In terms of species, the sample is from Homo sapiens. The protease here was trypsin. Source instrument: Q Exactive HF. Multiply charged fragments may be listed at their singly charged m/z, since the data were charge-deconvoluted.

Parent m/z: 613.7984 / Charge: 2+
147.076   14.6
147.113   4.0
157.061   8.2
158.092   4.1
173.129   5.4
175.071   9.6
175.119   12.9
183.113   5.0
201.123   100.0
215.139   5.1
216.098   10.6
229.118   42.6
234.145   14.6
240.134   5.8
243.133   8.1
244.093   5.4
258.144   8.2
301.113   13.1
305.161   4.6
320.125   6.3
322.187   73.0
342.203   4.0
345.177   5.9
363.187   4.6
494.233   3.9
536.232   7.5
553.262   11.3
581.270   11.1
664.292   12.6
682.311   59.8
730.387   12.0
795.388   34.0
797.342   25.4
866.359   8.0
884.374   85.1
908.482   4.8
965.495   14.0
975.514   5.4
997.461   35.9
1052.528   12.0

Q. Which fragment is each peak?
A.
ion	m/z
y1	147.113
y2	234.145
y3	363.187
y4	553.262
y5	682.311
y6	795.388
y7	908.482
y8	965.495
y9	1052.528
b2	175.071
y3-H2O	345.177
y4-NH3	536.232
y5-H2O	664.292
b2-H2O	157.061
b3-H2O	244.093
b4-H2O	301.113
a2	147.076
internal SGL-H2O	240.134
internal SGL	258.144

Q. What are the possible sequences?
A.
1. SSSGLLEW[+3.9949]ESK, fairly confident, 90%

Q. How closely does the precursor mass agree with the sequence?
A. Since the calculated m/z is 613.7986, the error works out to -0.3 ppm.